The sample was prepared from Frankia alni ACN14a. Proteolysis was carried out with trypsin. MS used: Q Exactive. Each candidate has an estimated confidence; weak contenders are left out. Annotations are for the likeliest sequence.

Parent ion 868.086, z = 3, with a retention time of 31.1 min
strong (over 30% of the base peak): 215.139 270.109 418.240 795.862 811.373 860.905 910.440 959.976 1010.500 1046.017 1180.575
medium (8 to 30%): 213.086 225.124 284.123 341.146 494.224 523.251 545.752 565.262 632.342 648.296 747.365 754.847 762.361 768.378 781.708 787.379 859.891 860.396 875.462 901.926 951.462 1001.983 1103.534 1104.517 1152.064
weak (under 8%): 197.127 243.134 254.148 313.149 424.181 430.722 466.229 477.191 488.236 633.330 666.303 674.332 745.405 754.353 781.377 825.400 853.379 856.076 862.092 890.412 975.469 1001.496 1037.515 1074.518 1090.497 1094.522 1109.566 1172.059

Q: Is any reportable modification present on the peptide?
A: Yes. On the peptide: carbamidomethylation on C12.

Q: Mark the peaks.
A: 418.240 -> y4, 632.342 -> y6, 747.365 -> y7, 875.462 -> y8, 674.332 -> y13++, 754.353 -> y14++, 811.373 -> y15++, 860.905 -> y16++, 910.440 -> y17++, 959.976 -> y18++, 1010.500 -> y19++, 1046.017 -> y20++, 1103.534 -> y21++, 1152.064 -> y22++, 768.378 -> y22+++, 1180.575 -> y23++, 787.379 -> y23+++, 243.134 -> b2, 901.926 -> y17-NH3++, 951.462 -> y18-NH3++, 1001.496 -> y19-H2O++, 1001.983 -> y19-NH3++, 1037.515 -> y20-NH3++, 1094.522 -> y21-H2O++, 1172.059 -> y23-NH3++, 225.124 -> b2-H2O, 494.224 -> b5-H2O, 565.262 -> b6-H2O, 666.303 -> b7-H2O, 215.139 -> a2, 862.092 -> prec-H2O+++, 213.086 -> int(PD), 270.109 -> int(GPD), 284.123 -> int(PDA), 341.146 -> int(GPDA), 754.847 -> y14++ M+1

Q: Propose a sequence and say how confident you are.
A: ELGPDATVVVNC(+57.02)SGRGDKDVDTAAR, probability 0.99